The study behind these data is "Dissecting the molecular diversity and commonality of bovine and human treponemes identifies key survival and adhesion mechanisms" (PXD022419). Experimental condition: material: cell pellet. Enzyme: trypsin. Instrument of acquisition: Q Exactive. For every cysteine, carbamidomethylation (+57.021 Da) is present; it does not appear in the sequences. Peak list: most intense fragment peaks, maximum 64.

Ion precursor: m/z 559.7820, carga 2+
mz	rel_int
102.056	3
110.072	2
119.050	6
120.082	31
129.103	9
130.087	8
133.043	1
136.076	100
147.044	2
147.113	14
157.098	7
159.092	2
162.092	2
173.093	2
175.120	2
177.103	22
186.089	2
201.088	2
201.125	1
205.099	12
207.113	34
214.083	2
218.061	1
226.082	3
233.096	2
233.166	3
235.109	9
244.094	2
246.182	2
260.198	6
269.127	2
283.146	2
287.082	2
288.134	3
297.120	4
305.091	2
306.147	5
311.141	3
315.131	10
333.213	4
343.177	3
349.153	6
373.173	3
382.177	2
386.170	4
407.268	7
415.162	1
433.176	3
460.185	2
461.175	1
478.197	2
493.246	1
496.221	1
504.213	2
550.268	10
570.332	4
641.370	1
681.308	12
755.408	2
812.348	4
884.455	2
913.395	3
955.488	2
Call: YAENAYFIK
Estimated confidence: 99%
Alternative assignments: none close
PTMs: none | Monoisotopic mass: 1117.5444 Da | From protein: Tryptophanase (tnaA, A0AAE6M6Z0) | Order taken from the database: none
Assigned peaks:
m/z 102.056: imm. E
m/z 120.082: imm. F
m/z 129.103: y1-H2O
m/z 130.087: y1-NH3
m/z 136.076: imm. Y
m/z 147.113: y1
m/z 173.093: internal AE-CO
m/z 186.089: internal NA
m/z 201.088: internal AE
m/z 207.113: a2
m/z 226.082: internal EN-H2O
m/z 235.109: b2
m/z 244.094: internal EN
m/z 260.198: y2
m/z 283.146: internal YF-CO
m/z 297.120: internal AEN-H2O
m/z 311.141: internal YF
m/z 315.131: internal AEN
m/z 349.153: internal NAY
m/z 382.177: internal AYF
m/z 386.170: internal AENA
m/z 407.268: y3
m/z 460.185: b4-H2O
m/z 478.197: b4
m/z 496.221: internal NAYF
m/z 570.332: y4
m/z 641.370: y5
m/z 755.408: y6
m/z 884.455: y7
m/z 955.488: y8
Probably mixed in: GFTMMGCSVK, charge 2, m/z 559.25; its peaks: b2 205.099, y2 246.182, b3 306.147, y3 333.213, y4 493.246, y5 550.268, y6 681.308, y7 812.348, y8 913.395